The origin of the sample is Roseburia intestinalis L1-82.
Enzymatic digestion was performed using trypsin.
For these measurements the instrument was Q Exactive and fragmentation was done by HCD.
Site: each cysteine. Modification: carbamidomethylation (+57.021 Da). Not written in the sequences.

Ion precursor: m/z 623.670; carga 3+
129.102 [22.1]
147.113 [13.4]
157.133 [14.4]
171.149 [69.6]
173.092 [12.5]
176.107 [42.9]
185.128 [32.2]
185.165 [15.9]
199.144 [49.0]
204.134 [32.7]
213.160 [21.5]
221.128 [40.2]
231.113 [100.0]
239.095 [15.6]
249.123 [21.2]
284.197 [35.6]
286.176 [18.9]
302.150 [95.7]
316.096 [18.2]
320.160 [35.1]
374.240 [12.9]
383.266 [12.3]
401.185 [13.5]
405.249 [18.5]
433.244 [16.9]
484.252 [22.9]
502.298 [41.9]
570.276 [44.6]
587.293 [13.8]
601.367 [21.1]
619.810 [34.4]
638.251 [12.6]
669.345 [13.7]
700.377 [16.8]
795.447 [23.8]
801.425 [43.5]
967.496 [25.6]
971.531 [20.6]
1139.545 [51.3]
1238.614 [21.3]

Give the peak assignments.
147.11 -> y1 +K | 204.13 -> y2 +G | 374.24 -> y4 +GL | 502.30 -> y6 +GA | 601.37 -> y7 +V | 795.45 -> y9 +GH | 967.50 -> y11 +GN[+0.9840] | 484.25 -> y11++ | 1139.55 -> y13 +GD | 570.28 -> y13++ | 1238.61 -> y14 +V | 619.81 -> y14++ | 669.35 -> y15++ +V | 249.12 -> b2 +FT | 320.16 -> b3 +A | 433.24 -> b4 +L | 129.10 -> y1-H2O | 231.11 -> b2-H2O | 302.15 -> b3-H2O | 221.13 -> a2 | 405.25 -> a4 | 157.13 -> AL-CO internal | 171.15 -> VV-CO internal | 173.09 -> TA internal | 185.13 -> AL internal | 185.17 -> LV-CO internal | 199.14 -> VV internal | 213.16 -> LV internal | 284.20 -> ALV internal | 286.18 -> TAL internal | 383.27 -> ALVV internal

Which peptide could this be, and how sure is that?
FTALVVVGDGN[+0.9840]GHVGAGLGK
P(correct): 98%

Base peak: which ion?
Assignment for m/z 231.113: b2-H2O, i.e. the first 2 residues (FT), charge 1+ after loss of water.

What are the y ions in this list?
y1, y2, y4, y6, y7, y9, y11, y13, y14 and y15.

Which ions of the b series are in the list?
b2, b3 and b4.